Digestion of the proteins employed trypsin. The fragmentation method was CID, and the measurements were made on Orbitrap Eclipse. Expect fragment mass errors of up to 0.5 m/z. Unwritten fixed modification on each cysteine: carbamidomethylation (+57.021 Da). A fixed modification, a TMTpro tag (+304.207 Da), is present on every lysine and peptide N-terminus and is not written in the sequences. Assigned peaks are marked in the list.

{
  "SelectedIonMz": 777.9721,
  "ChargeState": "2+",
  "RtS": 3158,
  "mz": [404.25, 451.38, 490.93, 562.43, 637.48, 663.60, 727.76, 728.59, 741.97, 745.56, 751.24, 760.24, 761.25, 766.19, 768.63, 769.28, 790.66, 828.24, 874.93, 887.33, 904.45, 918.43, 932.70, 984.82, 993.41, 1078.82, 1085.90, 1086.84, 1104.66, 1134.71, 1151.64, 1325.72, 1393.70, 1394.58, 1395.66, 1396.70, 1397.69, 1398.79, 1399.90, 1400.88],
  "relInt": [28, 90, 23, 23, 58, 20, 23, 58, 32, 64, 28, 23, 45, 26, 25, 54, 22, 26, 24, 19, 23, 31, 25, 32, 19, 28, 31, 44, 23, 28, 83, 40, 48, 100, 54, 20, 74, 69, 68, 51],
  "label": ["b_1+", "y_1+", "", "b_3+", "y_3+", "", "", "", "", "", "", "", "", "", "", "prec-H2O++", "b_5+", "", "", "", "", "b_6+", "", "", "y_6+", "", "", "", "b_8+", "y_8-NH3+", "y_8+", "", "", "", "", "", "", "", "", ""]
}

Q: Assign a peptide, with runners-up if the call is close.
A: VSAEVQSVK (98%)

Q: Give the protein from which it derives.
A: Macrophage scavenger receptor types I and II (Msr1, P30204), residues 226 to 234.

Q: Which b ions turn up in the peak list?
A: b1, b3, b5, b6 and b8.

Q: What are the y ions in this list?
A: y1, y3, y6 and y8.

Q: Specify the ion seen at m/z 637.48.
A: m/z 637.48 is due to y_3+, that is, the last 3 residues (SVK), charge 1+.